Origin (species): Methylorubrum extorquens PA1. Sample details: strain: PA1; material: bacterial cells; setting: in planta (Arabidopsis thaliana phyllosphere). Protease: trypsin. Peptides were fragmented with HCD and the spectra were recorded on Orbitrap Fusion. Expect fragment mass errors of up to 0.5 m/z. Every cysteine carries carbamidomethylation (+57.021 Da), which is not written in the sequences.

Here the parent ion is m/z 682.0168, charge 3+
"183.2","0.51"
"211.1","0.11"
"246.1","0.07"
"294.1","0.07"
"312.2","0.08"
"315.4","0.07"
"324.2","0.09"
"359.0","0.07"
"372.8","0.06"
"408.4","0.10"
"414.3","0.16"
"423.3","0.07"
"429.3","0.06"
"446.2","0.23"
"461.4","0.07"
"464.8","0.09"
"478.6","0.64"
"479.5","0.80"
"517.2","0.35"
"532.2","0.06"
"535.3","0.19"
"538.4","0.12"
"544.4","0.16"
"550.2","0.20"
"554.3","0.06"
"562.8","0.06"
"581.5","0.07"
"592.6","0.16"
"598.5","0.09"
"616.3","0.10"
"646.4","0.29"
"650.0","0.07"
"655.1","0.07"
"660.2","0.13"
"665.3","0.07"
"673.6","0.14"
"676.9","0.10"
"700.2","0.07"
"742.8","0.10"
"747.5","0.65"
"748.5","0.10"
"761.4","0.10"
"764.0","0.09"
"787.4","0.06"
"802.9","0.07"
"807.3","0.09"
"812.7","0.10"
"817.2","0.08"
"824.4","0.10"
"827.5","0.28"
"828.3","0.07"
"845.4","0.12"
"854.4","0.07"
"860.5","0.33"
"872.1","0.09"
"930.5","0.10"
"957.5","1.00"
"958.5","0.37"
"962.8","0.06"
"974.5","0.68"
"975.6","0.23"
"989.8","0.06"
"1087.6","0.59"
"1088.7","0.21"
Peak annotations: 246.1 [y2 +AR], 446.2 [y4 +EA], 517.2 [y5 +A], 646.4 [y6 +E], 747.5 [y7 +T], 860.5 [y8 +I], 957.5 [y9 +P], 479.5 [y9²⁺], 550.2 [b4], 372.8 [b6²⁺ +PP], 845.4 [b7 +T], 423.3 [b7²⁺], 974.5 [b8 +E], 1087.6 [b9 +L], 544.4 [b9²⁺], 532.2 [b4-H2O], 827.5 [b7-H2O], 535.3 [b9-H2O²⁺], 748.5 [y7 M+1], 958.5 [y9 M+1], 975.6 [b8 M+1], 1088.7 [b9 M+1]
Match: RYETPPTELPITEAEAAR
How sure: 99%
PTMs: none
Formula: C89H142N24O31
Calculated mass: 2043.0273 Da
Explained intensity: 60%
Backbone bonds with an ion: 11 of 17
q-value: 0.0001